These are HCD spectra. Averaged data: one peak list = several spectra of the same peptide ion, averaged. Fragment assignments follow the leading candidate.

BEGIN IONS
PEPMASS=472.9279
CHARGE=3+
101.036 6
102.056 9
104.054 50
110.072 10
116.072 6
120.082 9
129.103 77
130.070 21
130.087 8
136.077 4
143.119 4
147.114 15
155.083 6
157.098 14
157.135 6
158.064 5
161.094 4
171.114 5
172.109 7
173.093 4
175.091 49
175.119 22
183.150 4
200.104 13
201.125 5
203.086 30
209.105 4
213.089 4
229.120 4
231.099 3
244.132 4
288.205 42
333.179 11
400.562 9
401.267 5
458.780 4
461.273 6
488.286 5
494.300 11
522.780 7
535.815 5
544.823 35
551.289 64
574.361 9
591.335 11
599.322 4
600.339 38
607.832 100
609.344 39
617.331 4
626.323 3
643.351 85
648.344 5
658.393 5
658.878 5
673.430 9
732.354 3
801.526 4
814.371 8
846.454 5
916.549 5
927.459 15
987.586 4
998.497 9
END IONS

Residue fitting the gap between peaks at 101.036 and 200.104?
The interval measures 99.068 and matches valine (V), residue mass 99.068.

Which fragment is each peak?
147.114 y_1 +K; 333.179 y_3 +GE; 461.273 y_4 +K; 574.361 y_5 +L; 673.430 y_6 +V; 801.526 y_7 +K; 401.267 y_7++; 916.549 y_8 +D; 458.780 y_8++; 987.586 y_9 +A; 494.300 y_9++; 544.823 y_10++ +T; 609.344 y_11++ +E; 658.878 y_12++ +V; 101.036 b_1 +(carb)-G; 200.104 b_2 +V; 129.103 y_1-H2O; 130.087 y_1-NH3; 130.070 y_2-NH3++; 535.815 y_10-H2O++; 600.339 y_11-H2O++; 172.109 a_2; 102.056 imm(E)

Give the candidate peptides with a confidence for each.
(carb)-GVETADKVLKGEK [99%]

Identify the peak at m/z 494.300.
m/z 494.300 represents y_9++, namely the last 9 residues (ADKVLKGEK), charge 2+.

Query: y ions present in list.
y1, y3, y4, y5, y6, y7, y8, y9, y10, y11 and y12.